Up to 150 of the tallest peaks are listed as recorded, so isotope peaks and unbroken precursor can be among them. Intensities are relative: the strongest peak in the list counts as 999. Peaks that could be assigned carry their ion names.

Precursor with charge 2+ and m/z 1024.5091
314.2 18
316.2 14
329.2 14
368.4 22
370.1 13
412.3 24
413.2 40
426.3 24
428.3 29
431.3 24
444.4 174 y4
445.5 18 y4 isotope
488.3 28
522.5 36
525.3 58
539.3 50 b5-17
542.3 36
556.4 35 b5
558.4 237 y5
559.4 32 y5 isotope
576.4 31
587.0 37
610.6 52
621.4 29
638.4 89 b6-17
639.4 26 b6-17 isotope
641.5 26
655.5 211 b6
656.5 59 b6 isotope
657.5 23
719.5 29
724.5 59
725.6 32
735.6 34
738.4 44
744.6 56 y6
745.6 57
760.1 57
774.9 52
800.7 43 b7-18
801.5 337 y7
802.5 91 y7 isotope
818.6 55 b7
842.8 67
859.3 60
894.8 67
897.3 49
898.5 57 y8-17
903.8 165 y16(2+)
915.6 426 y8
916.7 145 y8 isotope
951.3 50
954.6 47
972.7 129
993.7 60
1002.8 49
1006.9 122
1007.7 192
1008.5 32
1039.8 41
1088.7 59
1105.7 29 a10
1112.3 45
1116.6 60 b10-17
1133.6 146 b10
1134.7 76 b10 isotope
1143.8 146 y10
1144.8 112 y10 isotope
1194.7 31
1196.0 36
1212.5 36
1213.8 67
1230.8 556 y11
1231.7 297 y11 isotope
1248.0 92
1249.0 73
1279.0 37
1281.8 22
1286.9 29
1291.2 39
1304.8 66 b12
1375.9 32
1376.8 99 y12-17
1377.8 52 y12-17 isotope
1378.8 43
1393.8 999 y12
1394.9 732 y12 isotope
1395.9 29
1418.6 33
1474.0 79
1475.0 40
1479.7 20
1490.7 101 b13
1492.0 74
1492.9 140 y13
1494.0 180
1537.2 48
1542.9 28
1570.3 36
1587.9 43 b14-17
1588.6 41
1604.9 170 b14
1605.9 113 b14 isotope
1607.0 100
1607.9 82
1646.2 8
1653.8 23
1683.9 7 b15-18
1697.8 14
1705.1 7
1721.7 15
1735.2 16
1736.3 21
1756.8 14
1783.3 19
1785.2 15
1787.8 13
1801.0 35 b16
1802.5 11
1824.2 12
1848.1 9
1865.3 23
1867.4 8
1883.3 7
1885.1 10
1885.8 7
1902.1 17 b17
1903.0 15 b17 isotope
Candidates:
1. LEAQNVYSDINGWNPVTK 99%
Modified residues: none | Elemental formula: C91H138N24O30 | Calculated mass: 2047.0011 Da | Precursor error: +1.3 ppm | Matched intensity: 64% | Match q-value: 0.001 | From protein: Iron compound ABC transporter, iron compound-binding protein (NWMN_0581, A0A0H3K6J6) | Organism: Staphylococcus aureus

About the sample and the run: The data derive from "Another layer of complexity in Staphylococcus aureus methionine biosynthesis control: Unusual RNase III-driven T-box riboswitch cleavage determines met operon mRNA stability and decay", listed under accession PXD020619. The origin of the sample is Staphylococcus aureus subsp. aureus str. Newman. Sample details: strain: Newman; material: cells; medium: chemically defined medium without methionine; treatment: methionine addition after methionine deprivation; dose: 10 mM methionine. Proteolysis: trypsin. Fragment tolerance: 0.5 m/z.